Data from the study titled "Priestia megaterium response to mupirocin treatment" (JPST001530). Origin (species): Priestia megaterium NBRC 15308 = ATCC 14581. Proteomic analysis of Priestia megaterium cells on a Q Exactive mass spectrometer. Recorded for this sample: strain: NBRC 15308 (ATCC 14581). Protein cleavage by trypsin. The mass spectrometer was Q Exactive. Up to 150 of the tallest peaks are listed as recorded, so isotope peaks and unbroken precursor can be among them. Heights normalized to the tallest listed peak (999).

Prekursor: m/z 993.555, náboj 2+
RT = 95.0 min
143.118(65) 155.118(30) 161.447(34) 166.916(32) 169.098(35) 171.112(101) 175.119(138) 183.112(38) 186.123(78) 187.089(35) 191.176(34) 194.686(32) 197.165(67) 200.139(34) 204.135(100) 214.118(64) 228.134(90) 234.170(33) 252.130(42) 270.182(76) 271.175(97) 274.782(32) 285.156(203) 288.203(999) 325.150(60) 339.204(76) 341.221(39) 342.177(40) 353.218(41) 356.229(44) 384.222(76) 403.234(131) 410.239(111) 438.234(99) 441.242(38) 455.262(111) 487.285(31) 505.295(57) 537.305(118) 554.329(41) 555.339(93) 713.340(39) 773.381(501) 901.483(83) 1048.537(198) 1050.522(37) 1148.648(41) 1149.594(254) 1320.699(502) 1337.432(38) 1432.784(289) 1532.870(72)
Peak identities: y_1 175.119; y_2 288.203; y_3 403.234; y_7 773.381; y_8 901.483; y_9 1048.537; y_10 1149.594; y_13 1432.784; b_2 171.112; b_3 285.156; b_4 384.222; b_5 455.262; b_6 554.329; y_2-NH3 271.175; b_5-NH3 438.234; b_6-NH3 537.305; a_2 143.118; a_4 356.229; internal NV-CO 186.123; internal LN-CO 200.139; internal NV 214.118; internal LN 228.134; internal VAV 270.182; internal AVLG 341.221
First choice: GLNVAVLGLTFKPGTDDLR, 99%
Modified residues: none | Calculated monoisotopic mass: 1985.0946 Da | Explained intensity: 68% | Bonds covered: 12 of 18 | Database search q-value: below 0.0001 | Source protein: UDP-glucose 6-dehydrogenase (BG04_3430, A0A0B6AK39) | Species: Priestia megaterium | Observed mass: 1985.095 Da | Residues the ladder does not order: G1-L2, L7-L9, P13-D16